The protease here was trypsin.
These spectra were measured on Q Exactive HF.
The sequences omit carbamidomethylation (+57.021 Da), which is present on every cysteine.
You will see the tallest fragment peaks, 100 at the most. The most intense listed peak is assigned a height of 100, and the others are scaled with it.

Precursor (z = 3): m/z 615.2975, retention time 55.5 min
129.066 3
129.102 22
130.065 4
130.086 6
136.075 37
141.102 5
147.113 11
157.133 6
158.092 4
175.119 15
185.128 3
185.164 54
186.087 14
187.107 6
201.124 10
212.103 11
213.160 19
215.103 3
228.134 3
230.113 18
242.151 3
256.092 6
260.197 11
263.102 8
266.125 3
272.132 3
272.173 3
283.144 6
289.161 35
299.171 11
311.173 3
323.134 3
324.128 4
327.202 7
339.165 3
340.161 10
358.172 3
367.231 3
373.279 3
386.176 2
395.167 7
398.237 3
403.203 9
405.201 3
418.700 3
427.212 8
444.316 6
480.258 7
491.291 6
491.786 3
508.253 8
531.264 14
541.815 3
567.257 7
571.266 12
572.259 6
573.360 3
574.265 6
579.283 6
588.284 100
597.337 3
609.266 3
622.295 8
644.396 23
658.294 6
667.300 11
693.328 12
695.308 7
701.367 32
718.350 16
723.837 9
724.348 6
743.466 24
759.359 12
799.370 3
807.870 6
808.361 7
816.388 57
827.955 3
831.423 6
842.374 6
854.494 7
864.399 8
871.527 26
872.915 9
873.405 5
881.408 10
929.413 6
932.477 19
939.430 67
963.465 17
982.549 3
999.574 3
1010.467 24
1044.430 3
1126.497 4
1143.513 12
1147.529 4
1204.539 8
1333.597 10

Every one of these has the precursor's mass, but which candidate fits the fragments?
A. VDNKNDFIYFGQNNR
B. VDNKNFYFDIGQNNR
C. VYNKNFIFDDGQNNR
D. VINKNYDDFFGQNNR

VDNKNFYFDIGQNNR, listed as B.

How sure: 99%
Assignments: y5 = 588.284, y7 = 816.388, Y immonium = 136.075, y2 = 289.161, y6 = 701.367, b8-H2O = 1010.467, y8 = 963.465, b6 = 718.350, y1 = 175.119, y4 = 531.264, b9 = 1143.513, int(IGQ) = 299.171, b7 = 881.408, y3 = 403.203, y14²⁺ = 872.915, a2 = 187.107, b9²⁺ = 572.259, y1-NH3 = 158.092, b2 = 215.103, y2-NH3 = 272.132, int(DNK) = 358.172, y7-NH3 = 799.370, y3-NH3 = 386.176
Another precursor seems to contribute: VLNAIEGHAPFQYDNR [z=3] - b2 = 213.160, b3 = 327.202, b4 = 398.237, y5 = 695.308, y6 = 842.374, y7 = 939.430, y9 = 1147.529, y11 = 1333.597